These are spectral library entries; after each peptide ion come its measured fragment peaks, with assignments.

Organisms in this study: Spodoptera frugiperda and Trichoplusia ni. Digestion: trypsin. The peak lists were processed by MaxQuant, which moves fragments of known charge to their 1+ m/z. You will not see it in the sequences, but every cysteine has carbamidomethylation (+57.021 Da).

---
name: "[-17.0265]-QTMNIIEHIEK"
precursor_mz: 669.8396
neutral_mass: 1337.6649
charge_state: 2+
msms:
  120.081: 19
  125.268: 3
  129.102: 6  # y1-H2O
  130.086: 5  # y1-NH3
  136.075: 5
  147.113: 6  # y1
  152.065: 3
  183.114: 7
  197.129: 6
  212.102: 4
  245.129: 5
  246.091: 8
  251.151: 6
  262.797: 6
  359.031: 8
  360.028: 9
  361.027: 23
  413.148: 5
  437.196: 5
  458.174: 8  # b4
  526.302: 7  # y4
  571.261: 7  # b5
  684.333: 5  # b6
  728.107: 5
  768.431: 36  # y6
  881.501: 10  # y7
  970.539: 6
  1073.615: 6
  1338.676: 100  # prec
Reliability: 0.99

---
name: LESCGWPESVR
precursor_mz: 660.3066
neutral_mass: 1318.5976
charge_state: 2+
msms:
  136.076: 5
  147.112: 5
  159.091: 8  # imm W
  175.119: 8  # y1
  188.721: 4
  215.139: 27  # a2
  243.135: 22  # b2
  251.103: 29
  301.113: 5
  516.846: 6
  570.287: 6  # y5-NH3
  574.039: 4
  587.315: 100  # y5
  611.277: 6
  688.302: 5
  773.396: 10  # y6
  830.419: 55  # y7
  990.461: 9
  1070.519: 5
  1077.479: 89  # y9
  1206.504: 8
  1307.427: 5
Reliability: 0.99

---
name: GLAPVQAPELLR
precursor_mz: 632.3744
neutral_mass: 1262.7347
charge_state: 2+
msms:
  120.081: 3
  129.103: 3
  143.119: 21  # a2
  147.113: 3
  149.029: 2
  159.093: 2
  169.098: 2  # int. AP
  169.134: 33  # int. PV-CO
  171.112: 28  # b2
  171.127: 2
  175.119: 6  # y1
  187.144: 3
  197.129: 24  # int. PV
  198.486: 3
  242.151: 11  # b3
  260.199: 4
  289.082: 3
  325.188: 15  # int. PVQ
  355.199: 18
  368.230: 3
  396.227: 13  # int. APVQ
  417.647: 4
  446.301: 3
  504.257: 6
  505.983: 3
  547.325: 6  # y10++
  594.909: 3
  605.307: 23
  627.384: 54  # y5
  698.422: 48  # y6
  788.400: 3
  809.464: 10
  826.479: 98  # y7
  835.428: 3
  925.548: 22  # y8
  926.567: 10
  1022.604: 100  # y9
  1023.588: 21
Reliability: 0.99